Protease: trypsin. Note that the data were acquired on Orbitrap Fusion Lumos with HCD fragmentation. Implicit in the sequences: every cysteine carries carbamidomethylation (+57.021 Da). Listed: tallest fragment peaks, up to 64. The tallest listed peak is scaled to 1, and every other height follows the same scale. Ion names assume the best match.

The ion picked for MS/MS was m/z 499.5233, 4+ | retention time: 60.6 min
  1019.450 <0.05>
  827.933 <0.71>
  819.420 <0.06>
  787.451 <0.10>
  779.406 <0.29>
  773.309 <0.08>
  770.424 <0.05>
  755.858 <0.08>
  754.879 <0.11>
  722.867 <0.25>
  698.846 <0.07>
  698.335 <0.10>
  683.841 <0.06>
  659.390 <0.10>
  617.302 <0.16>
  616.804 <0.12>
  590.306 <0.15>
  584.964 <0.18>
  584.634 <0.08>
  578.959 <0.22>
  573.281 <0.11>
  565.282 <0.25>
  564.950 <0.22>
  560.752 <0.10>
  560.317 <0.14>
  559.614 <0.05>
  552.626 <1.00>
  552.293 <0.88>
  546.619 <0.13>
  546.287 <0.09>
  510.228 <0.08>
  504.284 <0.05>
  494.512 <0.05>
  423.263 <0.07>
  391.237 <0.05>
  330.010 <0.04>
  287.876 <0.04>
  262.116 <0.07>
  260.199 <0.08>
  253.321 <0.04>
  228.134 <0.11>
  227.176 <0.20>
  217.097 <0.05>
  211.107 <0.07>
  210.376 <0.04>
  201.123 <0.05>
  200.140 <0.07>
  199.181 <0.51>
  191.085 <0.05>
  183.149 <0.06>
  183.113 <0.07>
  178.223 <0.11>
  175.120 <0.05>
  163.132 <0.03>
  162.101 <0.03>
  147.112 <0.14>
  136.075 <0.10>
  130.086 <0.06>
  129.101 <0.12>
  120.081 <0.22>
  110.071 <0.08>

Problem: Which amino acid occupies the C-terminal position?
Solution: Lysine, written K.

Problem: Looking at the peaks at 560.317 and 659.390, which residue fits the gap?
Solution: Delta = 99.073; match: valine (V) (residue mass 99.068).

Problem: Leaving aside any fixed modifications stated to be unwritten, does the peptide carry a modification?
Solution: Negative.

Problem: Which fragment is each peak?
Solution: 147.112 -> y1 +K, 260.199 -> y2 +L, 423.263 -> y3 +Y, 560.317 -> y4 +H, 659.390 -> y5 +V, 787.451 -> y6 +Q, 722.867 -> y11^2, 779.406 -> y12^2 +L, 827.933 -> y13^2 +P, 552.293 -> y13^3, 590.306 -> y14^3 +N, 227.176 -> b2 +IL, 129.101 -> y1-H2O, 130.086 -> y1-NH3, 770.424 -> y6-NH3, 819.420 -> y13-NH3^2, 199.181 -> a2, 200.140 -> int LN-CO, 228.134 -> int LN, 110.071 -> H immonium, 136.075 -> Y immonium, 552.626 -> y13^3 isotope

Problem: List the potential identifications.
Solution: {"ILNPLDREEQQVHYLK": "99%"}

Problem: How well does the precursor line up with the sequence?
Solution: Against the calculated m/z of 499.5219, the error is +2.8 ppm.

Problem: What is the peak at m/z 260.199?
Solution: m/z 260.199 is y2: the last 2 residues (LK), charge 1+.

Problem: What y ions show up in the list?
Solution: y1, y2, y3, y4, y5, y6, y11, y12, y13 and y14.

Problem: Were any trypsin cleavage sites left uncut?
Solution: Total missed: 1 (after R7).